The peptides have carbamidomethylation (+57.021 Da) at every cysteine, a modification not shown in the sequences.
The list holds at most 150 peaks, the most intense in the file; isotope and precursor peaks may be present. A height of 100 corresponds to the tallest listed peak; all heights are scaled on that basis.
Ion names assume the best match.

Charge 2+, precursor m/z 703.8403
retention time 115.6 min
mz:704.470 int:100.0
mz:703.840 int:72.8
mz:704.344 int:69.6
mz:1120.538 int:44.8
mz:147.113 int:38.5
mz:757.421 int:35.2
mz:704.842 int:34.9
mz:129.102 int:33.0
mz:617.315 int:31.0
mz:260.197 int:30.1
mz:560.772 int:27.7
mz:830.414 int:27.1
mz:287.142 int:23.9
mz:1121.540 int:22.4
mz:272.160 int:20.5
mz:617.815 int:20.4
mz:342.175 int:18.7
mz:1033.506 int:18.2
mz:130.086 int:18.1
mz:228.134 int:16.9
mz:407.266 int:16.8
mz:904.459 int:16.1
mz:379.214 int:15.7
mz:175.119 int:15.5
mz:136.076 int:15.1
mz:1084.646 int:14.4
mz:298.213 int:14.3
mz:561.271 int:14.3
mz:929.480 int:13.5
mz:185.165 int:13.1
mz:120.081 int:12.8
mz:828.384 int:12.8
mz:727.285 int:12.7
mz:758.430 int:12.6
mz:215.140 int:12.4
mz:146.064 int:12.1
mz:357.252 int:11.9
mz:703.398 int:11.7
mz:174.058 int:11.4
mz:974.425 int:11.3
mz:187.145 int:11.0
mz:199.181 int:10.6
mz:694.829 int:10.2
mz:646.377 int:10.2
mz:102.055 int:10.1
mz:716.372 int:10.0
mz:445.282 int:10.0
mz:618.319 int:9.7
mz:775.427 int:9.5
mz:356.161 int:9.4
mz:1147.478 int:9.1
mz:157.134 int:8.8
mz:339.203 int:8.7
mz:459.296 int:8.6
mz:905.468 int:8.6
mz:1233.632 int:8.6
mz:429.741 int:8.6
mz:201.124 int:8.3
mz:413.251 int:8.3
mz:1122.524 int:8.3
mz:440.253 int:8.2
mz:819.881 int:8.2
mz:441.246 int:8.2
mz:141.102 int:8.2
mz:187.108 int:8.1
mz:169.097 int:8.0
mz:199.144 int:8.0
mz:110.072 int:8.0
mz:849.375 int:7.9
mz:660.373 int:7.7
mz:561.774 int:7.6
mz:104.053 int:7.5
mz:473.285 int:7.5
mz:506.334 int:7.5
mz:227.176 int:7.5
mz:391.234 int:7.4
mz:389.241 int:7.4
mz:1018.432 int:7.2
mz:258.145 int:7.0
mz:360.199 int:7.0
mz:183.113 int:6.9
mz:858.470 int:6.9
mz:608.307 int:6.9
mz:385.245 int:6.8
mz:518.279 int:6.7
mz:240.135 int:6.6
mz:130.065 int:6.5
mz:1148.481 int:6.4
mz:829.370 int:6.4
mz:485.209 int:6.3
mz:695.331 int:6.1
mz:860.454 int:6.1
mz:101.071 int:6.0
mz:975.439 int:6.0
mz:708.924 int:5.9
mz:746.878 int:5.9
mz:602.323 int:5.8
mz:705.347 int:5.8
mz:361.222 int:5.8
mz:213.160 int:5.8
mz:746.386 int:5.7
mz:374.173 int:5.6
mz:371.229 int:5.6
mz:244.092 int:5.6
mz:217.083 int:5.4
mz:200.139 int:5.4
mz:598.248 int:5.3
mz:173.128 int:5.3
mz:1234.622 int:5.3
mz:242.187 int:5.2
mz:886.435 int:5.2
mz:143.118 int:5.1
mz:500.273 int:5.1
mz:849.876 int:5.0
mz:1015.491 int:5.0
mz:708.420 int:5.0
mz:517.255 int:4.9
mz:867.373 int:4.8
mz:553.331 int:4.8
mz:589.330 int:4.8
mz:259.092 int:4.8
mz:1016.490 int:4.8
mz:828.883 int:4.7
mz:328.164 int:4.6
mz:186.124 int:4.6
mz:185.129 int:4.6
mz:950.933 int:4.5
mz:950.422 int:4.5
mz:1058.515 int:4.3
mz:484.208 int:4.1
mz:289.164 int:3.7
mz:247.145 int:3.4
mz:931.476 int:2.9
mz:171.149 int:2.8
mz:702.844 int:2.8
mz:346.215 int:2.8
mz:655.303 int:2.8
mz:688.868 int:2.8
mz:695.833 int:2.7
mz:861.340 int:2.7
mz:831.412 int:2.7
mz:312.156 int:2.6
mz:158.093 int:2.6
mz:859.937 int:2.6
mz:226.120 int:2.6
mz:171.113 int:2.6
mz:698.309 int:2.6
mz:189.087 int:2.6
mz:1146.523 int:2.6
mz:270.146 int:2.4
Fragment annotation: 147.113 (y(1)+ +K), 260.197 (y(2)+ +L), 389.241 (y(3)+ +E), 518.279 (y(4)+ +E), 646.377 (y(5)+ +K), 775.427 (y(6)+ +E), 904.459 (y(7)+ +E), 1033.506 (y(8)+ +E), 517.255 (y(8)++), 1120.538 (y(9)+ +S), 560.772 (y(9)++), 1233.632 (y(10)+ +L), 617.315 (y(10)++), 174.058 (b(1)+ +[Acetyl]-M), 287.142 (b(2)+ +L), 374.173 (b(3)+ +S), 1018.432 (b(8)+), 1147.478 (b(9)+ +E), 129.102 (y(1)-H2O+), 130.086 (y(1)-NH3+), 242.187 (y(2)-H2O+), 371.229 (y(3)-H2O+), 500.273 (y(4)-H2O+), 1015.491 (y(8)-H2O+), 608.307 (y(10)-H2O++), 356.161 (b(3)-H2O+), 485.209 (b(4)-H2O+), 146.064 (a(1)+), 694.829 (prec-H2O++), 703.840 (prec++), 173.128 (int(LS-CO)), 183.113 (int(LS-H2O)), 189.087 (int(SE-CO)), 201.124 (int(LS)), 217.083 (int(SE)), 240.135 (int(EK-H2O)), 258.145 (int(EK)), 259.092 (int(EE)), 102.055 (immonium E), 104.053 (immonium M), 561.271 (y(9)++ M+1), 561.774 (y(9)++ M+2), 617.815 (y(10)++ M+1), 618.319 (y(10)++ M+2), 695.331 (prec-H2O++ M+1), 695.833 (prec-H2O++ M+2), 704.344 (prec++ M+1), 704.842 (prec++ M+2), 705.347 (prec++ M+3), 905.468 (y(7)+ M+1), 1016.490 (y(8)-H2O+ M+1), 1121.540 (y(9)+ M+1), 1148.481 (b(9)+ M+1)
Candidate: [Acetyl]-MLSEEEKEELK (0.99)
Bond coverage: 10 of 10
Protein match: Tumor protein D53 (TPD52L1, Q16890)
Species: Homo sapiens
Residues whose order the peaks leave open: none

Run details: The origin of the sample is Homo sapiens. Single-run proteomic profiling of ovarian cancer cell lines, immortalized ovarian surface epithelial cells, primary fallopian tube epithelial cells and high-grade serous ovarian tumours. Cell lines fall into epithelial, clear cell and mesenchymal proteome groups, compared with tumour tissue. Conditions of this sample: material: cell line; strain: OVISE. Dissociation method: HCD.